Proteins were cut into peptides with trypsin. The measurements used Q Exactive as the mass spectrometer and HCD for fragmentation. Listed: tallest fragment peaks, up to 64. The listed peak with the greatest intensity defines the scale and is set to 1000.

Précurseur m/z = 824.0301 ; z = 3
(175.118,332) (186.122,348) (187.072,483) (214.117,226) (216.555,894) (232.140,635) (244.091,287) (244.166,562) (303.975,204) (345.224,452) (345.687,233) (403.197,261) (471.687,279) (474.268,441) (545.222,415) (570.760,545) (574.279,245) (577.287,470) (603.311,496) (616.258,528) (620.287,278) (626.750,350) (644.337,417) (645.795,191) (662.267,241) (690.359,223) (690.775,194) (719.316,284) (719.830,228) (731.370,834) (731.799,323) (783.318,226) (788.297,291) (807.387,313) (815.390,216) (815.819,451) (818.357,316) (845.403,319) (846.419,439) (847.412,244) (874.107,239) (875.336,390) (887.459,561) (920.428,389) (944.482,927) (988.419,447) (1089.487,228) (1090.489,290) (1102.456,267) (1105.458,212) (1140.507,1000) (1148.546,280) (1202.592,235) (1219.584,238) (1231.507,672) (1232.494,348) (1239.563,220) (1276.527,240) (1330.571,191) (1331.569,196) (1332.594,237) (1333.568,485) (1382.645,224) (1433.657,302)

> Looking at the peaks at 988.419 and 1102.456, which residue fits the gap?
Observed 114.037, residue mass 114.043, matched to asparagine (N).

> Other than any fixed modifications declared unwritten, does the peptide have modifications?
The answer is yes: carbamidomethylation on C19.

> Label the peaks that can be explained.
{"y5": 577.287, "y6": 690.359, "y6²⁺": 345.687, "y7²⁺": 403.197, "y8": 920.428, "y10": 1140.507, "y10²⁺": 570.760, "y11": 1239.563, "y11²⁺": 620.287, "b6": 788.297, "b7": 875.336, "b8": 988.419, "b9": 1102.456, "b10": 1231.507, "b10²⁺": 616.258, "b11": 1330.571, "precursor-NH3³⁺": 818.357, "b11 13C": 1331.569}

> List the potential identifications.
REDEEESLNEVGYDDIGGC(cam)RK
Match confidence: very strong, 99%

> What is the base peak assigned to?
m/z 1140.507 is assigned as y10, that is, the last 10 residues (GYDDIGGCRK), charge 1+.